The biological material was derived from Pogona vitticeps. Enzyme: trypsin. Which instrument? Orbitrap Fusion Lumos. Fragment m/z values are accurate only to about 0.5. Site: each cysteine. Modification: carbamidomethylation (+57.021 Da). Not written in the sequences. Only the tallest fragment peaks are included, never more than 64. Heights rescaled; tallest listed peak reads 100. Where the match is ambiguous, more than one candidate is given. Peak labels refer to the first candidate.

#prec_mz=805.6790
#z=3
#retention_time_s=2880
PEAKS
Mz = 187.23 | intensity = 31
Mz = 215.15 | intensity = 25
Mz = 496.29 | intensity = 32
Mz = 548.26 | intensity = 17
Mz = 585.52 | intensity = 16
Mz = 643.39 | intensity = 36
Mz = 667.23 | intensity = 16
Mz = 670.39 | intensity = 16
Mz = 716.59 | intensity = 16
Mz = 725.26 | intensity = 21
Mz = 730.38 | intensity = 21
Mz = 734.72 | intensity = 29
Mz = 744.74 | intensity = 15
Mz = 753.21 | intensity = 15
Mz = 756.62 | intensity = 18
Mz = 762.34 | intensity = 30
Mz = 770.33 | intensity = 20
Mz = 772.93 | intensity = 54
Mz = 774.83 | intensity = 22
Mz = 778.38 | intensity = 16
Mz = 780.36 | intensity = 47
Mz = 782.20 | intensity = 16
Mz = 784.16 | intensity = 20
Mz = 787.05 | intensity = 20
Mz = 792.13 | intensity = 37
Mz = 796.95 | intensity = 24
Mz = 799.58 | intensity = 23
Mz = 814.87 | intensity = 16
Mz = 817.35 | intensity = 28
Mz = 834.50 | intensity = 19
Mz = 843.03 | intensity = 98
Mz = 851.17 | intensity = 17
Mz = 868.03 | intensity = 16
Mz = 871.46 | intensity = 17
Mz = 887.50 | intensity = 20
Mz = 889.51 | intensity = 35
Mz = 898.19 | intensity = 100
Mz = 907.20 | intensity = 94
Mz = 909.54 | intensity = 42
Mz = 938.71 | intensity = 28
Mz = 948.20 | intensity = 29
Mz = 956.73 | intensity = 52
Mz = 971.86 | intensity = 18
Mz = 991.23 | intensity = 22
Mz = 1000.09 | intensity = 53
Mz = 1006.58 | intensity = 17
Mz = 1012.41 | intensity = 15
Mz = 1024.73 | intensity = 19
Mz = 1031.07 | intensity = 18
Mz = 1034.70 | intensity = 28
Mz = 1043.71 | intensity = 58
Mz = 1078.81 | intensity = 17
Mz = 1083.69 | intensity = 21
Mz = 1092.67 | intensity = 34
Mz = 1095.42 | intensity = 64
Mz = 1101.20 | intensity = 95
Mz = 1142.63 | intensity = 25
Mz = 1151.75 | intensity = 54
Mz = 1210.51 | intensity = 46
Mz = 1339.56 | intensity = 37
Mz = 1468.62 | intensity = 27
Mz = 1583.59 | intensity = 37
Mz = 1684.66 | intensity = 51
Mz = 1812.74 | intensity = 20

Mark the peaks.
{"496.29": "y4", "643.39": "y5", "780.36": "y6", "909.54": "y7", "1095.42": "y9", "548.26": "y9(2+)", "1210.51": "y10", "1339.56": "y11", "670.39": "y11(2+)", "1468.62": "y12", "1583.59": "y13", "792.13": "y13(2+)", "1684.66": "y14", "843.03": "y14(2+)", "1812.74": "y15", "907.20": "y15(2+)", "956.73": "y16(2+)", "1000.09": "y17(2+)", "667.23": "y17(3+)", "1043.71": "y18(2+)", "1101.20": "y19(2+)", "1151.75": "y20(2+)", "215.15": "b2", "1142.63": "y20-H2O(2+)", "744.74": "b14-H2O(2+)", "187.23": "a2", "734.72": "y12(2+) or y19(3+)"}

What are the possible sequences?
  ITDSSVQTDEEDGEEHFYASR (confidence 99%)

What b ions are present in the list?
b2.

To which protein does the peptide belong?
Protein bassoon isoform X1 (BSN, A0ABM5FKL8), residues 2623 to 2643.

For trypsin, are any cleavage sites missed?
No missed sites.

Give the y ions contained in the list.
y4, y5, y6, y7, y9, y10, y11, y12, y13, y14, y15, y16, y17, y18, y19 and y20.